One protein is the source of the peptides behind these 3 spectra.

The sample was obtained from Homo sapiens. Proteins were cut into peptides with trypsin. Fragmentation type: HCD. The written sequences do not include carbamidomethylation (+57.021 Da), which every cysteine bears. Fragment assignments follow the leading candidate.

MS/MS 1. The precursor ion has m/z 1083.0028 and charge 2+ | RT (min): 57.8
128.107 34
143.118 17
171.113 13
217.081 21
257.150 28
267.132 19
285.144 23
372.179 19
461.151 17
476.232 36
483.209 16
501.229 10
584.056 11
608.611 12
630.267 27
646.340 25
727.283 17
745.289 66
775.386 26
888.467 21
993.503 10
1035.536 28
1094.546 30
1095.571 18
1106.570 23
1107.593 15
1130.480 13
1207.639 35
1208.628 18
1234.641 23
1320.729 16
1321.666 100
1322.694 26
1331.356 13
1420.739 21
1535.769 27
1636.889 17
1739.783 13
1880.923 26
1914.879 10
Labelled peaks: a1 128.11 | internal AV-CO 143.12 | internal AV 171.11 | internal ES 217.08 | a2 257.15 | b2-H2O 267.13 | b2 285.14 | b3 372.18 | internal SEED 461.15 | y4 476.23 | b4-H2O 483.21 | b4 501.23 | b5 630.27 | y6 646.34 | b6-H2O 727.28 | b6 745.29 | y7 775.39 | y8 888.47 | y9 1035.54 | y10 1106.57 | b10 1130.48 | y11 1234.64 | y12 1321.67 | y13 1420.74 | y14 1535.77
Ranking:
* [+42.0106]-LESEEDVSQAFLEAVAEEK [firm, 99%]

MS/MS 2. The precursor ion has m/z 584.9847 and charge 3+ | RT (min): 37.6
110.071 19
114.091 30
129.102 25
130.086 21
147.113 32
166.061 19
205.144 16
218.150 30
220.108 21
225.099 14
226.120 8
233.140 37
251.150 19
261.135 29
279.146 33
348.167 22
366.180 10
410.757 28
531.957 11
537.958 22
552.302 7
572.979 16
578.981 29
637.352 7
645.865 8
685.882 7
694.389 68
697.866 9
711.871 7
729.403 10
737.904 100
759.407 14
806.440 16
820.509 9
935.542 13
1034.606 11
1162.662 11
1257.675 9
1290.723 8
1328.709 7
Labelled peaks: imm H 110.07 | a1 114.09 | y1-H2O 129.10 | y1-NH3 130.09 | y1 147.11 | y2 218.15 | internal HS 225.10 | internal PQ 226.12 | a2 251.15 | b2-H2O 261.14 | b2 279.15 | b3-H2O 348.17 | b3 366.18 | y7²⁺ 410.76 | y14³⁺ 537.96 | precursor-H2O³⁺ 578.98 | y11-NH3²⁺ 637.35 | y11²⁺ 645.87 | y12-NH3²⁺ 685.88 | y12²⁺ 694.39 | b12²⁺ 711.87 | y13-NH3²⁺ 729.40 | y13²⁺ 737.90 | b13-H2O²⁺ 759.41 | y14²⁺ 806.44 | y7 820.51 | y8 935.54 | y9 1034.61 | y10 1162.66 | y11 1290.72
Ranking:
* [+42.0106]-VHSPQQVDFRSVLAK [firm, 99%]

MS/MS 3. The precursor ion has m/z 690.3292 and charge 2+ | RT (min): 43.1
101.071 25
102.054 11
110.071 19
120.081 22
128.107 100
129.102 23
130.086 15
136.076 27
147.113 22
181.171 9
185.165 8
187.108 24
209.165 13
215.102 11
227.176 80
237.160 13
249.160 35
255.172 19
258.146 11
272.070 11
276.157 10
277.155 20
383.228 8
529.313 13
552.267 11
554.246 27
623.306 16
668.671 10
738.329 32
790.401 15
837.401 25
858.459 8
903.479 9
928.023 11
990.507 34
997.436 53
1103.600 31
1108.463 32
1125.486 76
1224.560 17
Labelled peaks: imm Q 101.07 | imm E 102.05 | imm F 120.08 | a1 128.11 | y1-H2O 129.10 | y1-NH3 130.09 | y1 147.11 | internal VD-CO 187.11 | internal VD 215.10 | a2 227.18 | b2-H2O 237.16 | b2 255.17 | y2-H2O 258.15 | y2 276.16 | b3 383.23 | y4 552.27 | y9-H2O²⁺ 554.25 | y5 623.31 | y6 738.33 | y7 837.40 | y8 997.44 | y9-NH3 1108.46 | y9 1125.49 | y10 1224.56
Ranking:
* [+42.0106]-LVQCVDAFEEK [firm, 99%]

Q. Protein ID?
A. Myosin light chain kinase, smooth muscle (MYLK, Q15746).